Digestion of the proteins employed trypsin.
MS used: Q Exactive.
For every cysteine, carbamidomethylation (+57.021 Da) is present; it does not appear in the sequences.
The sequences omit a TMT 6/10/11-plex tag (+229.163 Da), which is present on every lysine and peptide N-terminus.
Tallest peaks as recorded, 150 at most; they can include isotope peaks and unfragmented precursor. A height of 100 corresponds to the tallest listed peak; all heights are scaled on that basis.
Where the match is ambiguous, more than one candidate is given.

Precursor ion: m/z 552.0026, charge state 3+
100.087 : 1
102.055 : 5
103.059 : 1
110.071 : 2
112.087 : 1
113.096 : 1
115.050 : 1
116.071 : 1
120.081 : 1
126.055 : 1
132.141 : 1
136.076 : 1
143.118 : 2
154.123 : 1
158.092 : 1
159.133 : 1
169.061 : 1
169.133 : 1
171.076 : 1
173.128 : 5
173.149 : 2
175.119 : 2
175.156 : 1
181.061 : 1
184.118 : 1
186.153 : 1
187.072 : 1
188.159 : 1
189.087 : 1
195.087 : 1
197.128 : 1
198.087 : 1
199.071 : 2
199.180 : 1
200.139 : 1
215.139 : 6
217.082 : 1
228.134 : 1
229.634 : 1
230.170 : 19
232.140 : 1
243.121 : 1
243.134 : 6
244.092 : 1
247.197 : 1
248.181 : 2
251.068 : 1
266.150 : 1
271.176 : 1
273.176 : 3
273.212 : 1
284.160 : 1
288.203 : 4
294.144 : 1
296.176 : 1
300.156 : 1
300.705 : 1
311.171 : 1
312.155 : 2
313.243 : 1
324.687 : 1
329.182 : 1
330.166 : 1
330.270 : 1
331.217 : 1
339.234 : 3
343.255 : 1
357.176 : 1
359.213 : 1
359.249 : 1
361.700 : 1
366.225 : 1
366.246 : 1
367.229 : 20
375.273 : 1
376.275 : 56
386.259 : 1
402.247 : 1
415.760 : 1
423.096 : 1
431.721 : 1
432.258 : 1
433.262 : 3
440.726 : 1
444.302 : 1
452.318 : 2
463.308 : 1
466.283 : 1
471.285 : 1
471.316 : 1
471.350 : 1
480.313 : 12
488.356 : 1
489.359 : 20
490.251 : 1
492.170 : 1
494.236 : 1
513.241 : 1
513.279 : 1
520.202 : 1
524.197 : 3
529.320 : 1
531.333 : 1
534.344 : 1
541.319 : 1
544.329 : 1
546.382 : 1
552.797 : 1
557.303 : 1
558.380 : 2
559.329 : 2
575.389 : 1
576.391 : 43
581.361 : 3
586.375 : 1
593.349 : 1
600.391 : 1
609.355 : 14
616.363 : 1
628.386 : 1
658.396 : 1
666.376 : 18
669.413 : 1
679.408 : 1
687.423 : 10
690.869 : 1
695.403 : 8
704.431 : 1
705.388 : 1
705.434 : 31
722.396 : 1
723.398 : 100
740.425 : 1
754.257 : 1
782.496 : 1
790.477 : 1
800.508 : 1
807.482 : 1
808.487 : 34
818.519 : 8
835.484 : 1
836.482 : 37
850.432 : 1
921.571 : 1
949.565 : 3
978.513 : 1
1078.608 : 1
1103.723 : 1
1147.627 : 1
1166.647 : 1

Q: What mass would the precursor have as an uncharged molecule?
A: It is 1652.986 Da, since (m/z − 1.00728) × 3 gives that value.

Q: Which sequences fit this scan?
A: HLEGGIIESIK
Posterior probability: 99%

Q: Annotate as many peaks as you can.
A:
| m/z | ion |
|---|---|
| 376.28 | y(1) +K |
| 489.36 | y(2) +I |
| 576.39 | y(3) +S |
| 705.43 | y(4) +E |
| 818.52 | y(5) +I |
| 367.23 | b(1) +H |
| 184.12 | b(1)++ |
| 480.31 | b(2) +L |
| 609.36 | b(3) +E |
| 666.38 | b(4) +G |
| 723.40 | b(5) +G |
| 836.48 | b(6) +I |
| 949.57 | b(7) +I |
| 1078.61 | b(8) +E |
| 359.25 | y(1)-NH3 |
| 471.35 | y(2)-H2O |
| 558.38 | y(3)-H2O |
| 687.42 | y(4)-H2O |
| 800.51 | y(5)-H2O |
| 296.18 | b(3)-H2O++ |
| 324.69 | b(4)-H2O++ |
| 705.39 | b(5)-H2O |
| 466.28 | b(7)-H2O++ |
| 1147.63 | b(9)-H2O |
| 339.23 | a(1) |
| 452.32 | a(2) |
| 581.36 | a(3) |
| 695.40 | a(5) |
| 808.49 | a(6) |
| 921.57 | a(7) |
| 115.05 | internal GG |
| 169.06 | internal EG-H2O |
| 187.07 | internal EG |
| 189.09 | internal ES-CO |
| 199.07 | internal ES-H2O |
| 215.14 | internal LE-CO |
| 217.08 | internal ES |
| 228.13 | internal GGI |
| 243.13 | internal LE |
| 244.09 | internal EGG |
| 300.16 | internal LEG |
| 312.16 | internal IES-H2O |
| 330.17 | internal IES |
| 357.18 | internal LEGG |
| 102.06 | immonium E |
| 110.07 | immonium H |
| 230.17 | tag ion |
| 103.06 | immonium E M+1 |

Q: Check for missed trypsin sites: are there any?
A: Missed sites: 0.

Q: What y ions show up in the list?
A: y1, y2, y3, y4 and y5.